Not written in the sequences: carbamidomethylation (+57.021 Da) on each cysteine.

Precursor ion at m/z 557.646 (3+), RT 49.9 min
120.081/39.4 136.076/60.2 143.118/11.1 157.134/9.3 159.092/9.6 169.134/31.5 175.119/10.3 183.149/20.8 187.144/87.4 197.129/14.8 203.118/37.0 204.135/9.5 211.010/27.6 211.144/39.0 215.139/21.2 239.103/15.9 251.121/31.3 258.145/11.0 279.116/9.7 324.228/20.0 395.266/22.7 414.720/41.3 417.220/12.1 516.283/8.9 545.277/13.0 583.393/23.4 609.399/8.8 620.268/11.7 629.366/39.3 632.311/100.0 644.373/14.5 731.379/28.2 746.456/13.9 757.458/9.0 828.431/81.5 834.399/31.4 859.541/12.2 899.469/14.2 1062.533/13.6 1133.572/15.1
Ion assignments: 175.12: y1, 417.22: y3, 545.28: y4, 632.31: y5, 731.38: y6, 828.43: y7, 414.72: y7++, 899.47: y8, 1062.53: y9, 1133.57: y10, 215.14: b2, 609.40: b6, 197.13: b2-H2O, 187.14: a2, 183.15: int LP-CO, 211.14: int LP, 324.23: int LPL, 395.27: int PLIA, 629.37: int PLIAYA, 136.08: immonium Y
Putative peptide: TLPLIAYAPVSQNQR (99%)
Modifications: none | Molecular formula: C75H123N21O22 | Theoretical neutral mass: 1669.9152 Da | Share of listed intensity explained: 64% | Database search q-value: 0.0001 | Observed mass: 1669.916 Da | Residues the ladder does not order: T1-L2, P3-I5, N13-Q14

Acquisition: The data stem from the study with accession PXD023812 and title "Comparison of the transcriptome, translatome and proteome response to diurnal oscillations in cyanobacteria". The material is from Synechocystis sp. PCC 6803 substr. GT-I. Sample conditions: strain: PCC 6803 substrain GT-I; material: cells; medium: BG-11; setting: turbidostat photobioreactor, artificial day-night light regime, 7% CO2. Digestion protease: trypsin. These are HCD spectra acquired on Q Exactive HF.